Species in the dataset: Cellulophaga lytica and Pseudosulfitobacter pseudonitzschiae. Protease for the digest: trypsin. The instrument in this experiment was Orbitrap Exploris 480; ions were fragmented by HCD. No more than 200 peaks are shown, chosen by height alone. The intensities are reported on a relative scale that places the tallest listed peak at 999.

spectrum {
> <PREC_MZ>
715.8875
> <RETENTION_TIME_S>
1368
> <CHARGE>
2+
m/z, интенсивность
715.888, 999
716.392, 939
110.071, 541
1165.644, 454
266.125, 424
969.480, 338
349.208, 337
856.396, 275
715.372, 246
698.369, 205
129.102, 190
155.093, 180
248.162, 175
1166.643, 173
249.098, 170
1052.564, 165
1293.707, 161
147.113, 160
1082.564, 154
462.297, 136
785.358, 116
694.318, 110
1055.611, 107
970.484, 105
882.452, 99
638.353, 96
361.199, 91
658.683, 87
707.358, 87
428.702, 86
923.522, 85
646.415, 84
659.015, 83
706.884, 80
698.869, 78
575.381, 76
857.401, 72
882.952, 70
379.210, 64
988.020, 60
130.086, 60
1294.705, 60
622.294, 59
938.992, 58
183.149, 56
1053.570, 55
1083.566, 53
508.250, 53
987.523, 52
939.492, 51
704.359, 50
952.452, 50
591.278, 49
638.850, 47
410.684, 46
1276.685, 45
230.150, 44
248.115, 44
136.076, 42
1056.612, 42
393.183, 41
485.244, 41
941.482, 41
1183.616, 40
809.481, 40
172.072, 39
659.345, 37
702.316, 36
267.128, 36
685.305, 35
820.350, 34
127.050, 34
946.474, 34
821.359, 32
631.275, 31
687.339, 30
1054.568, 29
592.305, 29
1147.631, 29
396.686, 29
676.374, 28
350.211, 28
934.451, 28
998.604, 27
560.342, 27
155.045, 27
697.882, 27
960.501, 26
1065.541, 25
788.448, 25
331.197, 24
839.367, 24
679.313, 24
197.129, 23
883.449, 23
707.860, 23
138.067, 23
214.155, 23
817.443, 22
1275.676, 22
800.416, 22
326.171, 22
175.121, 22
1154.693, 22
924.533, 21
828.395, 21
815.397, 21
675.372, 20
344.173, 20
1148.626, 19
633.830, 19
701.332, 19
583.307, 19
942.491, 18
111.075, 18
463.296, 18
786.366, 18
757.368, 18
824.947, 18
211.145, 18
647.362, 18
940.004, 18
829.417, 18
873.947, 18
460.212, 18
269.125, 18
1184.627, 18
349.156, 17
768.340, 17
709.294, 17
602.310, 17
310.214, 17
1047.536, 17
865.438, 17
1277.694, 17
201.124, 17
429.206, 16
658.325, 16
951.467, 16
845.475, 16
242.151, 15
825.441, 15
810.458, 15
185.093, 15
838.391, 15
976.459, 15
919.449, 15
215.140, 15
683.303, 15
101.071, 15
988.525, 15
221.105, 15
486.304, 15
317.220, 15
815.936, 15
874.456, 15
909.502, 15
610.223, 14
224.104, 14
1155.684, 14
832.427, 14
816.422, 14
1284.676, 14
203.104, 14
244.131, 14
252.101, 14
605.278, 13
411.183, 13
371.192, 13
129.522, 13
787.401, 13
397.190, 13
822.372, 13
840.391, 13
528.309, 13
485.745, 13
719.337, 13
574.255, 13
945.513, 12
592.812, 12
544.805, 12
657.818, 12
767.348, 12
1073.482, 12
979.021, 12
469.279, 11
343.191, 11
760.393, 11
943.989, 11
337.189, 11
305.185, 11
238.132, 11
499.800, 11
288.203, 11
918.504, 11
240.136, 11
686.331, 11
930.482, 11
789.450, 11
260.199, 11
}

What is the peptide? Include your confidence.
HQLENYALITTK, secure, 99%

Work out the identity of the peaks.
parent++: 715.888
parent++ iso1: 716.392
immonium H: 110.071
y10+: 1165.644
b2+: 266.125
b8+: 969.480
y3+: 349.208
b7+: 856.396
y1-H2O+: 129.102
y2+: 248.162
y10+ iso1: 1166.643
b2-NH3+: 249.098
y9+: 1052.564
y11+: 1293.707
y1+: 147.113
b9+: 1082.564
y4+: 462.297
b6+: 785.358
b8+ iso1: 970.484
y11-H2O++: 638.353
b3-H2O+: 361.199
b7++: 428.702
y8+: 923.522
y6+: 646.415
parent-H2O++: 706.884
y5+: 575.381
b7+ iso1: 857.401
b3+: 379.210
y1-NH3+: 130.086
y11+ iso1: 1294.705
b5+: 622.294
y9+ iso1: 1053.570
b9+ iso1: 1083.566
b4+: 508.250
b8-NH3+: 952.452
y11-H2O++ iso1: 638.850
y11-NH3+: 1276.685
y2-H2O+: 230.150
b2-H2O+: 248.115
immonium Y: 136.076
b6++: 393.183
b8++: 485.244
a8+: 941.482
b10+: 1183.616
y7+: 809.481
b2+ iso1: 267.128
a9+: 1054.568
b10++: 592.305
y10-H2O+: 1147.631
y3+ iso1: 350.211
b9-NH3+: 1065.541
y3-H2O+: 331.197
b7-NH3+: 839.367
int IT-H2O: 197.129
int QL-CO: 214.155
y8+ iso1: 924.533
y10-H2O+ iso1: 1148.626
b11-H2O++: 633.830
b10-H2O++: 583.307
a8+ iso1: 942.491
immonium H iso1: 111.075
y4+ iso1: 463.296
b6+ iso1: 786.366
a6+: 757.368
y11++: 647.362
b10+ iso1: 1184.627
b6-NH3+: 768.340
y11-NH3+ iso1: 1277.694
b7++ iso1: 429.206
b8-H2O+: 951.467
int QL: 242.151
int TT-H2O: 185.093
b7-H2O+: 838.391
int IT: 215.140
immonium Q: 101.071
int TT: 203.104
int QLE: 371.192
b8++ iso1: 485.745
b10++ iso1: 592.812
b6-H2O+: 767.348
a2+: 238.132

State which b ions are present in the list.
b2, b3, b4, b5, b6, b7, b8, b9 and b10.

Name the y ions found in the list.
y1, y2, y3, y4, y5, y6, y7, y8, y9, y10 and y11.